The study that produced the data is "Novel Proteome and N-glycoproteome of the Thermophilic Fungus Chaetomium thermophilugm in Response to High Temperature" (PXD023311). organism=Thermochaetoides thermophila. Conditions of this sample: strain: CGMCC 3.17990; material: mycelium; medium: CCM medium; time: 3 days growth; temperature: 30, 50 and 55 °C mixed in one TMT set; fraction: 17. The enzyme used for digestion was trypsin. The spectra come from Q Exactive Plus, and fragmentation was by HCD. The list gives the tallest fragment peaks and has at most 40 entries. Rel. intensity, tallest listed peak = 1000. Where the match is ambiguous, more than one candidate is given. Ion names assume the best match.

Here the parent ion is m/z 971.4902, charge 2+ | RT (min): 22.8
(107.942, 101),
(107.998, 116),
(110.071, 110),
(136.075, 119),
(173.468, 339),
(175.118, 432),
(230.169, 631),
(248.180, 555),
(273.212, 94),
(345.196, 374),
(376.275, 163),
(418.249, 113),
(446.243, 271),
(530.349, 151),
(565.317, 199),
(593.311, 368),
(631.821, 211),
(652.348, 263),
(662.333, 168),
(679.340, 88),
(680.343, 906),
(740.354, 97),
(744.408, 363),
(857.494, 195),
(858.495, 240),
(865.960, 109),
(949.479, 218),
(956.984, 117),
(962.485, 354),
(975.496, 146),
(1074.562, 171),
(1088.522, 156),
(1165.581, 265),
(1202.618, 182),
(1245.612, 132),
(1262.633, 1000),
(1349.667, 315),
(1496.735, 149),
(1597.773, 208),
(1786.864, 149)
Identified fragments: 175.12 y(1), 740.35 y(6), 1165.58 y(10), 1262.63 y(11), 631.82 y(11)²⁺, 1349.67 y(12), 1496.74 y(13), 1597.77 y(14), 345.20 b(1), 446.24 b(2), 593.31 b(3), 680.34 b(4), 975.50 b(7), 1074.56 b(8), 1202.62 b(9), 949.48 y(8)-H2O, 1245.61 y(11)-NH3, 662.33 b(4)-H2O, 418.25 a(2), 565.32 a(3), 652.35 a(4), 962.49 precursor-H2O²⁺, 136.08 Imm-Y, 230.17 whole tag
Possible peptides:
#1 (+229.16)-DTFSPPTVQYSSLDR	0.99
Modifications: a TMT 6/10/11-plex tag on the N-terminus; Molecular formula: C83[13C]4H133N20[15N]O29; Calculated monoisotopic mass: 1940.9683 Da; Matched intensity: 71%; Cleavages seen: 9 of 14; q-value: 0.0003; Taxon: Chaetomium thermophilum; Measured neutral mass: 1940.966 Da; Residues the ladder does not order: P6-T7, Y10-D14